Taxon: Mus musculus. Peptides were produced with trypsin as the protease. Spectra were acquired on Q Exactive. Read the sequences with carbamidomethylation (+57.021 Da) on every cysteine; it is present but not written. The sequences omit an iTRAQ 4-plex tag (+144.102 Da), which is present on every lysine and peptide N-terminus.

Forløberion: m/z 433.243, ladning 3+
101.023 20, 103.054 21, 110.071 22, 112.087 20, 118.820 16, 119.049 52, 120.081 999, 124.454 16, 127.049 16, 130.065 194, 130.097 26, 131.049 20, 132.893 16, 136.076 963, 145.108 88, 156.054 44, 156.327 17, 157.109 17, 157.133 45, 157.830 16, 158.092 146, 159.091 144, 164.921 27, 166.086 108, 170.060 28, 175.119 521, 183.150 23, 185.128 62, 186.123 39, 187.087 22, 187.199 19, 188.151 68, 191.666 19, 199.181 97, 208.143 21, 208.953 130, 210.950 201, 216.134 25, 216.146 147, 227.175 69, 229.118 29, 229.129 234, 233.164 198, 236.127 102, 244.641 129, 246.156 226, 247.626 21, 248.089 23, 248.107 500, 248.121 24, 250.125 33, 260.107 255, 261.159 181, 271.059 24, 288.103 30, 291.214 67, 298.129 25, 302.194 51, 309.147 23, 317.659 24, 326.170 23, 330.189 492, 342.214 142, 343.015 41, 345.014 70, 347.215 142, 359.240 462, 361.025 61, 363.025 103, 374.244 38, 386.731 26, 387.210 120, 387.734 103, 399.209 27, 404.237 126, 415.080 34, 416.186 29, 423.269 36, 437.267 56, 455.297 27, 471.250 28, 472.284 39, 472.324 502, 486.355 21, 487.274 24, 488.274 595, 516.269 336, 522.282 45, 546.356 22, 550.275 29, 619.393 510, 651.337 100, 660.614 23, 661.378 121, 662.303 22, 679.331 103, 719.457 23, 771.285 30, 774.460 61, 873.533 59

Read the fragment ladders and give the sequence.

The neutral mass of the precursor (m/z 433.243, 3+) is 1296.707 Da.

y ladder (C-terminus first), start = water + proton (19.018):
y1 175.119: +156.101 = R
y2 246.156: +71.037 = A
y3 359.240: +113.084 = L/I
y4 472.324: +113.084 = L/I
y5 619.393: +147.069 = F
Gap between the last y ion and the whole peptide (MH+): 678.32 = a stretch of undetermined residues

b ladder from the N-terminus, baseline proton = 1.007:
b1 216.146: +215.139 = A with the terminal +144.10
b2 330.189: +114.043 = N
b3 516.269: +186.080 = W
b4 679.331: +163.062 = Y

The match is ANWYFLLAR (calculated mass 1296.710 Da). These steps cannot tell L from I.

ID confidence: firm, 99%
Fragment annotation: 175.12 y1 | 246.16 y2 | 359.24 y3 | 472.32 y4 | 619.39 y5 | 216.15 b1 | 330.19 b2 | 516.27 b3 | 679.33 b4 | 157.11 y1-H2O | 158.09 y1-NH3 | 229.13 y2-NH3 | 342.21 y3-NH3 | 455.30 y4-NH3 | 662.30 b4-NH3 | 188.15 a1 | 302.19 a2 | 488.27 a3 | 651.34 a4 | 157.13 internal-LA-CO | 185.13 internal-LA | 199.18 internal-LL-CO | 227.18 internal-LL | 233.16 internal-FL-CO | 261.16 internal-FL | 374.24 internal-FLL | 112.09 imm(R-NH3) | 120.08 imm(F) | 136.08 imm(Y) | 159.09 imm(W) | 145.11 whole tag